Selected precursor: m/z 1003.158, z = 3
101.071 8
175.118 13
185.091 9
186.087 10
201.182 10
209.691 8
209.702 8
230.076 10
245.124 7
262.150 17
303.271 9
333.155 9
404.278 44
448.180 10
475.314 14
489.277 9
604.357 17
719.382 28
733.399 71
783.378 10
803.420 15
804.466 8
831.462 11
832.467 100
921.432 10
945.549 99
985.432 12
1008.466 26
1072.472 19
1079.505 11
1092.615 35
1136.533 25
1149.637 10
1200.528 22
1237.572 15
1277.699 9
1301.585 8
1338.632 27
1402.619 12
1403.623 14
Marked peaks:
mz,ion
175.118,y1
262.150,y2
489.277,y4
783.378,y6
985.432,y8
1072.472,y9
1200.528,y11
1301.585,y12
1402.619,y13
404.278,b1
475.314,b2
604.357,b3
733.399,b4
832.467,b5
945.549,b6
1092.615,b7
1149.637,b8
1277.699,b9
245.124,y2-NH3
719.382,y6-CH4SO
921.432,y8-CH4SO
1008.466,y9-CH4SO
1136.533,y11-CH4SO
1237.572,y12-CH4SO
1079.505,y20-H2O++
186.087,GQ internal
230.076,DN internal
333.155,FGQ internal
448.180,FGQD internal
101.071,imm. Q
1403.623,y13 M+1
Proposed sequence: (itraq8)-VAEEVIFGQDNVTTGASSDFM(ox)QVSR
How sure: almost certain
Share of listed intensity explained: 87% | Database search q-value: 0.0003

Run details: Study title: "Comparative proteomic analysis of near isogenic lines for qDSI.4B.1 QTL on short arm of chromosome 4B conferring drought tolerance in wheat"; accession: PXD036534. The sample material stems from Triticum aestivum. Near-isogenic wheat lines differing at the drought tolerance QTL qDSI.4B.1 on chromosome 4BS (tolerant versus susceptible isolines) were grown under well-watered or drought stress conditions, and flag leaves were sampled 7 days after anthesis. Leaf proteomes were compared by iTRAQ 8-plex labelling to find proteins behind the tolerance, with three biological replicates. Recorded for this sample: strain: near-isogenic line pair qDSI.4B.1-8; material: flag leaf; time: 7 days after anthesis; fraction: 8. Proteins were subjected to digestion with trypsin. Acquired on Q Exactive HF.